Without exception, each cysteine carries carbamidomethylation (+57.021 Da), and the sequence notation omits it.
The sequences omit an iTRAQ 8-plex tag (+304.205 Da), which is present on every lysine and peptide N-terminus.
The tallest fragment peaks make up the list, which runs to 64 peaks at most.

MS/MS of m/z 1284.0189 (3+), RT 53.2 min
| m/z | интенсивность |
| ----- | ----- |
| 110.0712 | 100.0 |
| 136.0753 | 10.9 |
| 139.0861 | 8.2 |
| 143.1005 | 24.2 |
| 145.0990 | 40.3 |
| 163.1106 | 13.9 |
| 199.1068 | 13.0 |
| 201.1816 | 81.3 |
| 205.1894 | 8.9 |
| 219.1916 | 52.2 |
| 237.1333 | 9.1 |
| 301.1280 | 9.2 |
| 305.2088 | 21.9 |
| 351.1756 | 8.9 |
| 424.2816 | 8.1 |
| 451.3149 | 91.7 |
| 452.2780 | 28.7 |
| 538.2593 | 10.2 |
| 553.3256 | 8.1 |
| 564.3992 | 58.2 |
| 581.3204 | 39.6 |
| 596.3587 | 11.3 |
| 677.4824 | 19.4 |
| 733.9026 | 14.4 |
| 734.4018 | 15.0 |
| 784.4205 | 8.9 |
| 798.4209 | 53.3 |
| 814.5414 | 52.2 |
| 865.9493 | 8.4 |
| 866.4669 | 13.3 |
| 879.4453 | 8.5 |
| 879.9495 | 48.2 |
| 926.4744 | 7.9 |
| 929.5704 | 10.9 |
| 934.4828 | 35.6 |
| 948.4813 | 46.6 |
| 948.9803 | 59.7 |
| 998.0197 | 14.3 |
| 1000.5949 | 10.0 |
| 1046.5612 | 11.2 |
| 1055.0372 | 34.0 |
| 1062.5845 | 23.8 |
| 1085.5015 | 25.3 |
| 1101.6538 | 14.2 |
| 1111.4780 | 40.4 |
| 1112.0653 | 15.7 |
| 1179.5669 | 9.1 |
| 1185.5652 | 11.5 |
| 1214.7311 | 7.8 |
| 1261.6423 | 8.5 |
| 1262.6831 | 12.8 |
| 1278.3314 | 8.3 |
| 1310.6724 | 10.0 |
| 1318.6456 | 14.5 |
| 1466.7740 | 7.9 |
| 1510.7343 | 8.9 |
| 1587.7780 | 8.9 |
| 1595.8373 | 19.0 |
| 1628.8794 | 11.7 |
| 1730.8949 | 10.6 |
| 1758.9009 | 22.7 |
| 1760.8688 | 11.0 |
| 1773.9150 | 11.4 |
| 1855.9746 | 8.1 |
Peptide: FEPIRDYLQEYHVNLGQNDITADHIIK
ID confidence: very strong, 99%
Alternative assignments: none found
Precursor error: +1.0 ppm
Intensity explained: 64%
Backbone bonds with an ion: 18 of 26
Protein: Beta-1,3-glucan binding protein (C7M84_011250, A0A423T1V1)
Taxon: Penaeus vannamei
Observed mass: 3849.035 Da
Order taken from the database: P3-D6, Y7-Q9, G16-D19
Marked peaks:
- 110.0712: immonium H
- 136.0753: immonium Y
- 237.1333: int. HV
- 301.1280: int. YH
- 305.2088: whole tag
- 351.1756: int. HVN
- 424.2816: a1
- 451.3149: y1
- 452.2780: b1
- 553.3256: a2
- 564.3992: y2
- 581.3204: b2
- 677.4824: y3
- 733.9026: b9++
- 734.4018: b9++ M+1
- 798.4209: b10++
- 814.5414: y4
- 879.9495: b11++
- 929.5704: y5
- 948.4813: b12++
- 948.9803: b12++ M+1
- 998.0197: b13++
- 1000.5949: y6
- 1046.5612: y16++
- 1055.0372: b14++
- 1062.5845: b6
- 1101.6538: y7
- 1214.7311: y8
- 1278.3314: prec-NH3+++
- 1318.6456: b19++
- 1466.7740: b9
- 1595.8373: b10
- 1628.8794: y12
- 1730.8949: a11
- 1758.9009: b11

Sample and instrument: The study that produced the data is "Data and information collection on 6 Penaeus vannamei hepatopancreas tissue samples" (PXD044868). This sample is of Penaeus vannamei origin. Conditions of this sample: material: hepatopancreas; treatment: white spot syndrome virus infection; time: 12 h post infection. Proteolysis was carried out with trypsin. Acquisition instrument: Q Exactive HF.